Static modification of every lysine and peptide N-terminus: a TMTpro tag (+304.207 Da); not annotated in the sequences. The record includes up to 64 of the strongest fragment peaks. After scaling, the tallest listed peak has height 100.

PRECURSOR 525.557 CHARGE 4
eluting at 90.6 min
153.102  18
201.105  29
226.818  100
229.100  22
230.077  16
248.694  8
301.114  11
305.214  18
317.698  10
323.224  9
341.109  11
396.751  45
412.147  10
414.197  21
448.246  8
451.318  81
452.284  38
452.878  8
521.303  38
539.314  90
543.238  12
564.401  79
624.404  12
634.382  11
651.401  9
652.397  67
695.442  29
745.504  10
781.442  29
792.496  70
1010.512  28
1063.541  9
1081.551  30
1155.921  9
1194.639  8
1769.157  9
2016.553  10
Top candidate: FSLEGGDALIPMLK
How sure: 99%
Modified residues: only the fixed ones | Elemental formula: C84[13C]14H161N17[15N]4O26S | Calculated monoisotopic mass: 2098.1993 Da | Share of listed intensity explained: 74% | Cleavages seen: 11 of 13 | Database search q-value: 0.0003 | Measured neutral mass: 2098.199 Da
Peak identities:
153.102  18 [none]
201.105  29 [internal PM-CO]
226.818  100 [none]
229.100  22 [internal PM]
230.077  16 [internal GGD]
248.694  8 [none]
301.114  11 [internal GGDA]
305.214  18 [cleaved tag]
317.698  10 [none]
323.224  9 [none]
341.109  11 [none]
396.751  45 [y4 2+]
412.147  10 [none]
414.197  21 [none]
448.246  8 [none]
451.318  81 [y1]
452.284  38 [b1]
452.878  8 [none]
521.303  38 [p-NH3 4+]
539.314  90 [b2]
543.238  12 [none]
564.401  79 [y2]
624.404  12 [a3]
634.382  11 [b3-H2O]
651.401  9 [none]
652.397  67 [b3]
695.442  29 [y3]
745.504  10 [none]
781.442  29 [b4]
792.496  70 [y4]
1010.512  28 [b7]
1063.541  9 [b8-H2O]
1081.551  30 [b8]
1155.921  9 [none]
1194.639  8 [b9]
1769.157  9 [none]
2016.553  10 [none]

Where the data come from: The digestion used trypsin. Run on Orbitrap Fusion Lumos.